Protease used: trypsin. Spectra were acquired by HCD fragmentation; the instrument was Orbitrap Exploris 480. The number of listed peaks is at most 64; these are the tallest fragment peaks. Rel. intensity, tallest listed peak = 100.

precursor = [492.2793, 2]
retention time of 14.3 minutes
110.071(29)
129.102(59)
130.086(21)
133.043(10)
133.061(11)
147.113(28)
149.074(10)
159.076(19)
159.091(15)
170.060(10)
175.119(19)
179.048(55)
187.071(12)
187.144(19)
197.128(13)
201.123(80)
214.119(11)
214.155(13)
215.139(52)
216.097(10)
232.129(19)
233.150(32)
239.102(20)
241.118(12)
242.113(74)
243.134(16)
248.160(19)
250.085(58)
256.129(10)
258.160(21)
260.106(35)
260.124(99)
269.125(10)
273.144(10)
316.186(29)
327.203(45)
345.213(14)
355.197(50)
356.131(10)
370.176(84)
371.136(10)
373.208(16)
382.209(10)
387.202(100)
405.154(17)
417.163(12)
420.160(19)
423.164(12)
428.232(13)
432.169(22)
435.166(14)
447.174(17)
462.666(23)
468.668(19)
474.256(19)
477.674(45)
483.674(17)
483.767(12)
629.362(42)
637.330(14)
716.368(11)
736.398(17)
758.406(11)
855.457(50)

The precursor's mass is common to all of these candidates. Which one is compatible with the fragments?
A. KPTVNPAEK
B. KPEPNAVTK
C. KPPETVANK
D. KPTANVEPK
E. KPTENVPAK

Option B.

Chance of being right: 0.99
Annotated peaks:
| m/z | ion |
|---|---|
| 201.123 | y(4)-NH3++ |
| 129.102 | y(1)-H2O |
| 855.457 | y(8) |
| 355.197 | b(3) |
| 327.203 | a(3) |
| 629.362 | y(6) |
| 147.113 | y(1) |
| 130.086 | y(1)-NH3 |
| 248.160 | y(2) |
| 736.398 | b(7) |
| 637.330 | b(6) |
| 428.232 | y(8)++ |
| 483.767 | parent-NH3++ |
| 758.406 | y(7) |
| 382.209 | int(PNAV) |